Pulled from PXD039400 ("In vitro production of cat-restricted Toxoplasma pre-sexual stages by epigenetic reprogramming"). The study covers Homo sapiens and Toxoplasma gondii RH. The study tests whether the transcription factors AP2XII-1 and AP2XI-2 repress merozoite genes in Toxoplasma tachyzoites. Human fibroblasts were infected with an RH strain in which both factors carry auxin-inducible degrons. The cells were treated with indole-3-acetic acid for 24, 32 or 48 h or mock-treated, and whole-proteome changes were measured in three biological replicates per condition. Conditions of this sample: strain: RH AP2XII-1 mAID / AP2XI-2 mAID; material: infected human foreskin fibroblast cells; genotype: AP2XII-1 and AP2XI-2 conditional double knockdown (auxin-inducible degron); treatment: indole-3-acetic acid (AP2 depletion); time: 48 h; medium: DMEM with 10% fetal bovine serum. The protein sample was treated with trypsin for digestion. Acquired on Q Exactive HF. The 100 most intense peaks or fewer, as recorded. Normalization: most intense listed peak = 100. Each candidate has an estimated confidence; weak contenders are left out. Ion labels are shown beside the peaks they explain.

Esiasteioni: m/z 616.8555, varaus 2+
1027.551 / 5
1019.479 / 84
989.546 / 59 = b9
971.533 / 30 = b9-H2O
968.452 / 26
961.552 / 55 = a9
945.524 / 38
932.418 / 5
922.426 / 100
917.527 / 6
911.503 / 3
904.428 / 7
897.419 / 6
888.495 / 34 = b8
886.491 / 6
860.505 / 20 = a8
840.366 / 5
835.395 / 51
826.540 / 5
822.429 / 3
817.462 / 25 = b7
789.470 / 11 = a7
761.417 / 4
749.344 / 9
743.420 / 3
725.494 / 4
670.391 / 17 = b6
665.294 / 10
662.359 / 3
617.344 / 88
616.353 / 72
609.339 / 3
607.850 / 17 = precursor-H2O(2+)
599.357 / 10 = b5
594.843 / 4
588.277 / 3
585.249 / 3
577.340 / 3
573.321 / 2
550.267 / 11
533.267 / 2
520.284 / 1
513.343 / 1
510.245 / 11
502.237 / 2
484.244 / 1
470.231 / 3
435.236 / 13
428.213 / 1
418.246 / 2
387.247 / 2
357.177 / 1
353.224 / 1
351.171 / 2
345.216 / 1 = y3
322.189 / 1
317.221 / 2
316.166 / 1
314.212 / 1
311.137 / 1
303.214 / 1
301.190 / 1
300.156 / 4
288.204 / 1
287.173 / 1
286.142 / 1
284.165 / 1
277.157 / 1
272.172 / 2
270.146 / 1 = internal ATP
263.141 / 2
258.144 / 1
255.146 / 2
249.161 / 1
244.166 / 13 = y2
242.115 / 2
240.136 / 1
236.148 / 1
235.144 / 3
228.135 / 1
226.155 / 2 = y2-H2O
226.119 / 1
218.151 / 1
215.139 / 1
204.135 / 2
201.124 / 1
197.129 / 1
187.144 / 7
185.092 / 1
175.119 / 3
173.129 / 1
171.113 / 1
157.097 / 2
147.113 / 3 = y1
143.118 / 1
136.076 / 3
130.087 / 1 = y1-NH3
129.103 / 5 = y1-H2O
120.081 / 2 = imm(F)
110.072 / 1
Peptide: RLLSEAFATPK - confident, 99%
Modifications: none
Formula: C56H93N15O16
Precursor mass error: +3.2 ppm
Share of listed intensity explained: 31%
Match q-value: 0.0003
Measured neutral mass: 1231.696 Da
Likely also present: TLPSGLDDYPR, charge 2, m/z 617.31; its peaks: 175.119: y1; 215.139: b2; 272.172: y2; 435.236: y3; 550.267: y4; 665.294: y5; 835.395: y7; 922.426: y8; 1019.479: y9